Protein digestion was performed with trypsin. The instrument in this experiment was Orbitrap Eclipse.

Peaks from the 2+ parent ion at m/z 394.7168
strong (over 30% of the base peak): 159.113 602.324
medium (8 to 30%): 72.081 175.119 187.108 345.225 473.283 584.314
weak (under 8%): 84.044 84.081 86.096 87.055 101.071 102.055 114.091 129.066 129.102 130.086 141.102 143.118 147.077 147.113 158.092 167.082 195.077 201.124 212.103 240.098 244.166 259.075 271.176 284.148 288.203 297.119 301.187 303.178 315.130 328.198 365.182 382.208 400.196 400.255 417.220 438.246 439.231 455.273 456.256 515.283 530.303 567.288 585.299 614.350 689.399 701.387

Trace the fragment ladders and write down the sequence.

For the precursor at m/z 394.7168 in charge state 2+, the neutral mass is 787.419 Da.

The y ladder begins at 19.018 (water plus a proton) and is read from the C-terminus:
y1 175.119: +156.101 = R
y2 288.203: +113.084 = L/I
y3 345.225: +57.022 = G
y4 473.283: +128.058 = Q
y5 602.324: +129.041 = E
y6 701.387: +99.063 = V
MH+ - last y ion: 87.04 = S

The matched peptide is SVEQGLR, calculated mass 787.419 Da. The masses do not tell L from I, so that choice is not read from the ladders.

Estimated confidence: 99%
Marked peaks: immonium V = 72.081 | immonium E-H2O = 84.044 | immonium L/I = 86.096 | immonium Q = 101.071 | immonium E = 102.055 | y1-NH3 = 158.092 | a2 = 159.113 | y1 = 175.119 | b2 = 187.108 | y2-NH3 = 271.176 | y2 = 288.203 | int(EQG-H2O) = 297.119 | int(EQG) = 315.130 | y3-NH3 = 328.198 | y3 = 345.225 | y4-H2O = 455.273 | y4-NH3 = 456.256 | y4 = 473.283 | y5-H2O = 584.314 | y5-NH3 = 585.299 | y5 = 602.324 | y6 = 701.387
Likely interfering peptide: SSVDVGPK (2+, m/z 394.71): y1 = 147.113 | y2 = 244.166 | y3 = 301.187 | y4 = 400.255 | y5 = 515.283 | y6 = 614.350